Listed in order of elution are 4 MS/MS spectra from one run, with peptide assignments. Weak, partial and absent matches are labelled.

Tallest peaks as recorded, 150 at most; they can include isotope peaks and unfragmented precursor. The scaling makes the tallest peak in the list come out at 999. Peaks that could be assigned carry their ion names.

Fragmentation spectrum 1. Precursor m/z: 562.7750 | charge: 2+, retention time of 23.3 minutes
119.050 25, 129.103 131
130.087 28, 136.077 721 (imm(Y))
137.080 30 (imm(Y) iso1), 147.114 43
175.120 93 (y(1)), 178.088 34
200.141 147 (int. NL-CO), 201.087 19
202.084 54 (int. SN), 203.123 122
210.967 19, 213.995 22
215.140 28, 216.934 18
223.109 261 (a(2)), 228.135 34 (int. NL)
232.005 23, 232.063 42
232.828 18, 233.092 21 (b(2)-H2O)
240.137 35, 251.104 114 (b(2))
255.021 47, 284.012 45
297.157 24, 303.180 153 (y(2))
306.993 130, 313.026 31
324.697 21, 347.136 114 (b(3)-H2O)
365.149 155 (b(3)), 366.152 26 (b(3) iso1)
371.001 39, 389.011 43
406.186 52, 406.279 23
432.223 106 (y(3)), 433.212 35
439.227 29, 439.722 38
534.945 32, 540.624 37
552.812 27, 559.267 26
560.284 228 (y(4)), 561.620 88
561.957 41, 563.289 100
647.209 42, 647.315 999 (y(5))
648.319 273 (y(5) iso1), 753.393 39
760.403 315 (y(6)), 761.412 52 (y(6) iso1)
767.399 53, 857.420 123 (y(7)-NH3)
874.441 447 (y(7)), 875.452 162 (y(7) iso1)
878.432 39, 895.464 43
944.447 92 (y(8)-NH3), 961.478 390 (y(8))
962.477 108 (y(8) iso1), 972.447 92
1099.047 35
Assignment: YSNLSQEQR - 99%
Mods: none
Elemental formula: C46H73N15O18
Taxon: Homo sapiens
Order taken from the database: none

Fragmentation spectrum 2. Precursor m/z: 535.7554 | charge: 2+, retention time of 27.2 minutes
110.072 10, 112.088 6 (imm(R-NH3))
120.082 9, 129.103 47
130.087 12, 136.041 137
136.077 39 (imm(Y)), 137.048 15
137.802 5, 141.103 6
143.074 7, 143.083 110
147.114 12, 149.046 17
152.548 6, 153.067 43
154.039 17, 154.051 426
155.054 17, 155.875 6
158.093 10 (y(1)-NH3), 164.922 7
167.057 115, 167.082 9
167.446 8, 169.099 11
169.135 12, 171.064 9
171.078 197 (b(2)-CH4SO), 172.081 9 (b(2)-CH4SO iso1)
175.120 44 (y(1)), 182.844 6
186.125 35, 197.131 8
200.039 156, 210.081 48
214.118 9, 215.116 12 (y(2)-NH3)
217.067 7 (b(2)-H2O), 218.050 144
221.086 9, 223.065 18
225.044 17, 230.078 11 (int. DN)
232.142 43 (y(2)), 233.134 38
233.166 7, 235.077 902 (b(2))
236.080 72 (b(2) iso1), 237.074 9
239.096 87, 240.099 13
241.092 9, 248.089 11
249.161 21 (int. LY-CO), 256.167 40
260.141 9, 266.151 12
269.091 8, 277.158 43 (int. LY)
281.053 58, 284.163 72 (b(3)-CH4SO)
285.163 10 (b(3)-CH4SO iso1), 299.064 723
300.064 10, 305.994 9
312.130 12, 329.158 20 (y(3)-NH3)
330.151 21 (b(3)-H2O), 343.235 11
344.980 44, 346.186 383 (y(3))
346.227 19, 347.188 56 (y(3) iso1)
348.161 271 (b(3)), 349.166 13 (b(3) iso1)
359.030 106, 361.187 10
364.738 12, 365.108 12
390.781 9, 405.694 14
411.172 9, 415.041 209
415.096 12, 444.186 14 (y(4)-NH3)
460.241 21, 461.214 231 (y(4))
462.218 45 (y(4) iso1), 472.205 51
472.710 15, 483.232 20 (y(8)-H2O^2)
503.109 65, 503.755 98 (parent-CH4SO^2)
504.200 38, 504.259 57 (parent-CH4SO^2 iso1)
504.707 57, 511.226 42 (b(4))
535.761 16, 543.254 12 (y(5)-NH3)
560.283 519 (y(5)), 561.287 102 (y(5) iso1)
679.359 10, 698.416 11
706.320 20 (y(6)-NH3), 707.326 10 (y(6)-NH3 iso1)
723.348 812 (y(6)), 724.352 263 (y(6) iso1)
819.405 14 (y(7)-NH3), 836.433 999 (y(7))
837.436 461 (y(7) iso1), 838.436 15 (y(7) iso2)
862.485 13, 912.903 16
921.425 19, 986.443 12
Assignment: SM[Oxidation]LYVDNGR - 99%
Mods: oxidation on M2
Elemental formula: C44H71N13O16S
Taxon: Homo sapiens
Order taken from the database: S1-M2

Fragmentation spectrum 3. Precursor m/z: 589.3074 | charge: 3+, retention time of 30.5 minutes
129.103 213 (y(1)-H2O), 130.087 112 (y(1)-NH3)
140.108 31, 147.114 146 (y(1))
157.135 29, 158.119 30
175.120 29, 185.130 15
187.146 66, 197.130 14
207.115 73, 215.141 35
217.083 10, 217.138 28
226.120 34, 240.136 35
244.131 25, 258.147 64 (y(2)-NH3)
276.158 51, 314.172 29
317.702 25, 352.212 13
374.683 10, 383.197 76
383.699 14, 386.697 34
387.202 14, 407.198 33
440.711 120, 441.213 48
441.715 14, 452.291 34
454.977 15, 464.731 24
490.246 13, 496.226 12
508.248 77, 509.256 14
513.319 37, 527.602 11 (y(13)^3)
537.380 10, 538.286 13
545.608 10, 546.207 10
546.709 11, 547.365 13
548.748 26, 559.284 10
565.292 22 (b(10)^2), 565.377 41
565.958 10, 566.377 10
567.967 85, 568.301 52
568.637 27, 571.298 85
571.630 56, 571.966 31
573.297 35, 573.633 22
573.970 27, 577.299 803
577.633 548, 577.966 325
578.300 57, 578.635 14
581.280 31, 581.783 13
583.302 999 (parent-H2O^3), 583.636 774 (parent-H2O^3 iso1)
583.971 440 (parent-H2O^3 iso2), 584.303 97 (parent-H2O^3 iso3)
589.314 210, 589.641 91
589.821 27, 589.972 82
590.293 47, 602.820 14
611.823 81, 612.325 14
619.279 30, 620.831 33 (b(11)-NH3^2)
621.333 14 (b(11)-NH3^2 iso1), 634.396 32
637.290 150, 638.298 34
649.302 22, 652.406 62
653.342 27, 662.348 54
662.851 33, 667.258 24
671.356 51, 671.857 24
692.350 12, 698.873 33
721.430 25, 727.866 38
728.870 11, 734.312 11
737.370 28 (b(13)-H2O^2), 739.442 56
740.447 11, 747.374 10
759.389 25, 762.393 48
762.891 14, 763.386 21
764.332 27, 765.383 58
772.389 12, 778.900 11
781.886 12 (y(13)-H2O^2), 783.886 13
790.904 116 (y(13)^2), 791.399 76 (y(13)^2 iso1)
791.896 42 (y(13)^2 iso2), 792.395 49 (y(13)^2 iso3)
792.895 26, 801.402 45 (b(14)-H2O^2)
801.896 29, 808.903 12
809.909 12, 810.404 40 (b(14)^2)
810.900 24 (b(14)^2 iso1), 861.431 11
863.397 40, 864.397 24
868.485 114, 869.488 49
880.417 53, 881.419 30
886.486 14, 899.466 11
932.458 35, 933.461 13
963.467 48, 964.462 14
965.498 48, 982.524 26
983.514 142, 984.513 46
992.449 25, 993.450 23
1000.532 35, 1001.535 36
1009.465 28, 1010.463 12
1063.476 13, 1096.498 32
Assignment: KGKEEGEKDKKM[Oxidation]SQK - 35%

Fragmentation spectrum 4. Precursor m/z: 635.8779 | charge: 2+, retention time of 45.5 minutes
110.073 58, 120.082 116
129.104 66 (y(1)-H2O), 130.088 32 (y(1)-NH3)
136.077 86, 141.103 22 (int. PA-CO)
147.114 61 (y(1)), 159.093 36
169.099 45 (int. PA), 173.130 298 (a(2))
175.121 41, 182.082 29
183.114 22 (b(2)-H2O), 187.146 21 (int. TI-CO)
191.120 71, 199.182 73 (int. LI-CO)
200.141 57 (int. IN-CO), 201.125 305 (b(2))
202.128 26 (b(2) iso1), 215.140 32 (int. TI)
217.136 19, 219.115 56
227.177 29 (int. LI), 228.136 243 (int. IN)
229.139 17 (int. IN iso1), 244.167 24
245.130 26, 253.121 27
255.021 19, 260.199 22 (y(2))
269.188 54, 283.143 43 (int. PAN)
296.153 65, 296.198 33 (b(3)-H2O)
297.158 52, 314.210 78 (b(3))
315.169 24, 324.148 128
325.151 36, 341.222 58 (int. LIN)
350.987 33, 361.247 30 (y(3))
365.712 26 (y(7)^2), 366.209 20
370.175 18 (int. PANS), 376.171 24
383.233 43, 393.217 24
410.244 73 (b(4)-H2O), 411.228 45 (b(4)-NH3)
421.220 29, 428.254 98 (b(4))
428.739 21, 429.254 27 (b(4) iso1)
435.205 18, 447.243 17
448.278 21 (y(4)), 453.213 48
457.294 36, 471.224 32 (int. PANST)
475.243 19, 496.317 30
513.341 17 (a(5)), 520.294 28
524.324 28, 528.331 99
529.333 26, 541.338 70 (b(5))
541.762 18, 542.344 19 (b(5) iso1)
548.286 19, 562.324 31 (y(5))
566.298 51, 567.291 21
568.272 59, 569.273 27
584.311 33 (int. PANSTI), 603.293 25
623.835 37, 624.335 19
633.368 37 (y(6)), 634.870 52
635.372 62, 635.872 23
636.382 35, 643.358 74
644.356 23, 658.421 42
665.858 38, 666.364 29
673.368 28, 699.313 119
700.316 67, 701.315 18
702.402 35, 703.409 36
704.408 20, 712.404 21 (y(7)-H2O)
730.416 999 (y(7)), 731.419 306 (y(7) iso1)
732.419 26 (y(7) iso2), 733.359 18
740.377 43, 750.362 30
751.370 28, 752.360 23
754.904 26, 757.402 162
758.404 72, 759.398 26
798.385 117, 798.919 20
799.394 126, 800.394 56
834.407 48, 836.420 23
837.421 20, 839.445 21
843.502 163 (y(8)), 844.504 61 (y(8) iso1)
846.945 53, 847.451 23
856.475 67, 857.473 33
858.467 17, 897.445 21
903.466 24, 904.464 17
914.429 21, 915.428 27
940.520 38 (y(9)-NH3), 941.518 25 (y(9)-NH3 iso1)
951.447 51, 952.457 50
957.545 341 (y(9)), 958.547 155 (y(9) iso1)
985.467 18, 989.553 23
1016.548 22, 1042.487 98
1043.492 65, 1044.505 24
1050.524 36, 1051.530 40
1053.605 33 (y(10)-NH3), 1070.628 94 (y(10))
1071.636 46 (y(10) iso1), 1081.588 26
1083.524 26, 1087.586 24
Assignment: SLINLPANSTIK - 99%
Mods: none
Elemental formula: C56H99N15O18
Taxon: Homo sapiens
Order taken from the database: S1-L2

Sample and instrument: Sample species: Homo sapiens. Fragmented using HCD.